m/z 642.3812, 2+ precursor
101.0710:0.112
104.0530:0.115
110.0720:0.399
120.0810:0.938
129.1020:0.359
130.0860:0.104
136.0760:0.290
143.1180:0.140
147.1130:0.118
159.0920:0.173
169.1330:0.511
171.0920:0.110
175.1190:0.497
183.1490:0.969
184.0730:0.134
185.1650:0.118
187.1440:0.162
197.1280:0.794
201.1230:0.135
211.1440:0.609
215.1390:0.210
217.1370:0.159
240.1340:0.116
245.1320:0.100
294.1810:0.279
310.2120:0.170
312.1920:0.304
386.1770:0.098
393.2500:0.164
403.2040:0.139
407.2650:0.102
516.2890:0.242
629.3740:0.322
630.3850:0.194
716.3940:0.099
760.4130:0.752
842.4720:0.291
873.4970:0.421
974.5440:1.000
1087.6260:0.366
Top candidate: VPITIMLINNR
Probability correct: 99%
Also possible: -
Mods: none
Calculated monoisotopic mass: 1282.7431 Da
Precursor error: +3.7 ppm
Intensity explained: 68%
Backbone bonds with an ion: 8 of 10
Protein: Pyruvate decarboxylase (cfp, P33287)
Protein positions: 462-472
Species: Neurospora crassa
Residues whose order the peaks leave open: V1-P2
Explained peaks: imm. M = 104.0530; a(2)+ = 169.1330; y(1)+ = 175.1190; PI-CO internal = 183.1490; IT-CO internal = 187.1440; b(2)+ = 197.1280; PI internal = 211.1440; IT internal = 215.1390; IM-CO internal = 217.1370; IM internal = 245.1320; PIT-H2O internal = 294.1810; b(3)+ = 310.2120; PIT internal = 312.1920; y(3)-NH3+ = 386.1770; b(4)-H2O+ = 393.2500; y(3)+ = 403.2040; y(4)+ = 516.2890; y(5)+ = 629.3740; y(6)+ = 760.4130; y(7)+ = 873.4970; y(8)+ = 974.5440; y(9)+ = 1087.6260

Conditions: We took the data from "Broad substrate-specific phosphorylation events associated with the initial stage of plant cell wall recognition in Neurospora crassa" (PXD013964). The sample under study is from Neurospora crassa. Experimental condition: strain: FGSC 2489; genotype: wild type; medium: Vogel's salts, pre-grown on 2% sucrose; treatment: glucomannodextrins; dose: 2 mM; time: 2 minute. Digestion protease: trypsin. The mass spectrometer used for acquisition was Q Exactive.